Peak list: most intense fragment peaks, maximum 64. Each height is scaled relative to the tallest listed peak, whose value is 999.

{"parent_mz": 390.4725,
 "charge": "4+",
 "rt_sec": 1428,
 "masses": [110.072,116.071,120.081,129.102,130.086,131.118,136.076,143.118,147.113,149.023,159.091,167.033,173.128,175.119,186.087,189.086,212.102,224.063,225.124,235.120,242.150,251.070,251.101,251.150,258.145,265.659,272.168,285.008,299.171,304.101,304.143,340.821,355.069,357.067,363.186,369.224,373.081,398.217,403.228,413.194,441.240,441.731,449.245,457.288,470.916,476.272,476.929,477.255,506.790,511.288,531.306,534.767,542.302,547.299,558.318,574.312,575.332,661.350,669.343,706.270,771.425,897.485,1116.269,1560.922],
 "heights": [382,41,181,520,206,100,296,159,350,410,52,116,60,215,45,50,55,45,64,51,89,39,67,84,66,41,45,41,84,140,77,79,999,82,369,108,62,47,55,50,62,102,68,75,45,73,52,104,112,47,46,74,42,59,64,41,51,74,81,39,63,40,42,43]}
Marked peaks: {"110.072": "imm H", "129.102": "y1-H2O", "130.086": "y1-NH3", "147.113": "y1", "225.124": "b2-NH3", "242.150": "b2", "258.145": "y2-H2O", "299.171": "b3", "363.186": "y3", "449.245": "y8^2", "476.272": "y4", "506.790": "b9^2", "542.302": "b10^2", "547.299": "y5", "574.312": "y10^2", "661.350": "y6", "897.485": "y8"}
Top candidate: LQGILHHVNALSEK
Estimated confidence: very high, 99%
Mods: none | Chemical formula: C69H115N21O20 | Calculated mass: 1557.8627 Da | Precursor mass error: -1.2 ppm | Share of listed intensity explained: 35% | Observed mass: 1557.861 Da | Order not fixed by the main ion series: L1-Q2, L5-H6, H7-V8, S12-E13

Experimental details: The sample under study is from Pocillopora acuta. Proteins were cut into peptides with trypsin. Acquired on Q Exactive HF with HCD.